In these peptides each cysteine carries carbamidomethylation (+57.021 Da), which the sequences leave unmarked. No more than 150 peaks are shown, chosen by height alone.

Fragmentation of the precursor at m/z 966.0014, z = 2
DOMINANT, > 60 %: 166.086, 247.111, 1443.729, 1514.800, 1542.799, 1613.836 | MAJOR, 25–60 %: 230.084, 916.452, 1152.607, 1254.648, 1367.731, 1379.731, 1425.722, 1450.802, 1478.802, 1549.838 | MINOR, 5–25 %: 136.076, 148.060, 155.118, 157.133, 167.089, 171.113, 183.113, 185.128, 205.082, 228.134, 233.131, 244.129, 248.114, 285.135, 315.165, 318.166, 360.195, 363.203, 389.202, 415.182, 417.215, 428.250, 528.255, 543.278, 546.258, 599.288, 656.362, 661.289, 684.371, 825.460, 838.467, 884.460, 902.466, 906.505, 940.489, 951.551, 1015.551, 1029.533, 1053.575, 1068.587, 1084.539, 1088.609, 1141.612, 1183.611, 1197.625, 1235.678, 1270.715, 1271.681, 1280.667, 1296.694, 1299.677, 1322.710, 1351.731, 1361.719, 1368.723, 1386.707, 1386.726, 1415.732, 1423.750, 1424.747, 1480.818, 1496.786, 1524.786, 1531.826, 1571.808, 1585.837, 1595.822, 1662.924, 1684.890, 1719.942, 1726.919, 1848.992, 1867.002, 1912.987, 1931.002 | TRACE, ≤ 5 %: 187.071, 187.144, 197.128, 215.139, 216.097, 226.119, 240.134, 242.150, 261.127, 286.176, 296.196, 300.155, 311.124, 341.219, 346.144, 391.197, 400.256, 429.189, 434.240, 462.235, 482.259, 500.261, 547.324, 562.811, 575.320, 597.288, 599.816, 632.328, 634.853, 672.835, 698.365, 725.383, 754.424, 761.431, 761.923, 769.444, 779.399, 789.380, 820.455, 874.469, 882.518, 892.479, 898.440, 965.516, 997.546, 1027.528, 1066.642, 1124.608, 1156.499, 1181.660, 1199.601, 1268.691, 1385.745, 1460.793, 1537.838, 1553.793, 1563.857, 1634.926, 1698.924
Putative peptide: VM[Oxidation]IGEDKLIHFSGVALGE, probability 0.99
Molecular formula: C86H139N21O27S
Matched intensity: 69%
Cleavages seen: 16 of 17
Organism: Homo sapiens
Precursor neutral mass: 1929.988 Da
Stretches of unproven order: V1-M2
Assignments:
148.060  y1
157.133  int(AL-CO)
171.113  int(IG)
183.113  b2-CH4SO
185.128  int(AL)
187.071  y2-H2O
205.082  y2
228.134  int(GVA)
233.131  int(M[Oxidation]I-CO)
242.150  int(ALG)
244.129  int(DK)
247.111  b2
248.114  b2 iso1
261.127  int(M[Oxidation]I)
285.135  int(HF)
296.196  b3-CH4SO
300.155  y3-H2O
315.165  int(SGVA)
318.166  y3
341.219  int(GVAL)
360.195  b3
389.202  y4
391.197  int(FSGV)
415.182  int(IGED)
417.215  b4
429.189  int(HFSG)
482.259  b5-CH4SO
546.258  b5
562.811  y11-H2O++
597.288  b6-CH4SO
632.328  y7
661.289  b6
684.371  y13-H2O++
725.383  b7-CH4SO
779.399  y8
789.380  b7
838.467  b8-CH4SO
874.469  a8
884.460  b8-H2O
892.479  b17++
898.440  y9-H2O
902.466  b8
916.452  y9
951.551  b9-CH4SO
997.546  b9-H2O
1015.551  b9
1029.533  y10
1088.609  b10-CH4SO
1124.608  y11-H2O
1152.607  b10
1235.678  b11-CH4SO
1270.715  y12
1271.681  a11
1299.677  b11
1322.710  b12-CH4SO
1367.731  y13-H2O
1368.723  y13-H2O iso1
1379.731  b13-CH4SO
1385.745  y13
1386.707  b12
1415.732  a13
1425.722  b13-H2O
1443.729  b13
1478.802  b14-CH4SO
1496.786  y14-H2O
1514.800  a14
1524.786  b14-H2O
1542.799  b14
1549.838  b15-CH4SO
1553.793  y15-H2O
1571.808  y15
1585.837  a15
1595.822  b15-H2O
1613.836  b15
1662.924  b16-CH4SO
1684.890  y16
1698.924  a16
1719.942  b17-CH4SO
1726.919  b16
1931.002  p

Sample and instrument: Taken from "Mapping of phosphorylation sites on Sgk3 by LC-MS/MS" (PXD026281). The sample originates from Homo sapiens. Recorded for this sample: strain: HEK 293T cells (expression host); material: purified recombinant Sgk3 protein; extract: GluC digest. For digestion, Glu-C was used. Analysis was carried out on Q Exactive. Processing: isotope clusters collapsed and converted to charge 1; other peaks left as measured.